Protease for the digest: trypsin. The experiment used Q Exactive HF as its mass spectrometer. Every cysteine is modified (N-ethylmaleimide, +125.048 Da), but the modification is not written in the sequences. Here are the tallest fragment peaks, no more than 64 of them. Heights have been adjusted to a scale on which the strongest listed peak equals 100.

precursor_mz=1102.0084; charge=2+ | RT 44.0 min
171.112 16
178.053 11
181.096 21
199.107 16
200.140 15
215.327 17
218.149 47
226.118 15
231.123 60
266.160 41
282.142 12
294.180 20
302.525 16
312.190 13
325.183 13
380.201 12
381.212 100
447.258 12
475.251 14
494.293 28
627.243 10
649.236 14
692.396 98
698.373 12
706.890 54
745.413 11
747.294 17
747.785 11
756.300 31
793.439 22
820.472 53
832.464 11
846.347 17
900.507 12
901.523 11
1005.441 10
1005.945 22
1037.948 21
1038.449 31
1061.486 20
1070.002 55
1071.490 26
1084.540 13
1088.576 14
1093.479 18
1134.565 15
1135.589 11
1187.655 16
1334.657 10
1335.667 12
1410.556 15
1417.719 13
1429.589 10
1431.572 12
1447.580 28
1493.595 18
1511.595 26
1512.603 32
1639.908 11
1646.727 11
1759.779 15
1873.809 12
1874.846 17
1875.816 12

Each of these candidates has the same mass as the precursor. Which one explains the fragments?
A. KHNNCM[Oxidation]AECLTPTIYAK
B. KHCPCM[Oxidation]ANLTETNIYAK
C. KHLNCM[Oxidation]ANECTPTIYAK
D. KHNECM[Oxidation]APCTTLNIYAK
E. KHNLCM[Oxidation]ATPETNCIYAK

KHNNCM[Oxidation]AECLTPTIYAK, candidate A.

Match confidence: 0.99
Peak annotations: y2-18 = 200.140 | y2 = 218.149 | b2 = 266.160 | internal-LTP-18 = 294.180 | internal-LTP = 312.190 | b3 = 380.201 | y3 = 381.212 | internal-PTIY = 475.251 | y4 = 494.293 | b9(2+) = 649.236 | y6 = 692.396 | b11-18(2+) = 747.294 | b11-17(2+) = 747.785 | b11(2+) = 756.300 | y7 = 793.439 | b13-18(2+) = 846.347 | y16-64(2+) = 1005.945 | y16(2+) = 1037.948 | y16(2+) M+1 = 1038.449 | precursor-64(2+) = 1070.002 | precursor-17(2+) = 1093.479 | y9 = 1134.565 | y11 = 1334.657 | y11 M+1 = 1335.667 | b10 = 1410.556 | b11-18 = 1493.595 | b11 = 1511.595 | b11 M+1 = 1512.603 | y14-64 = 1759.779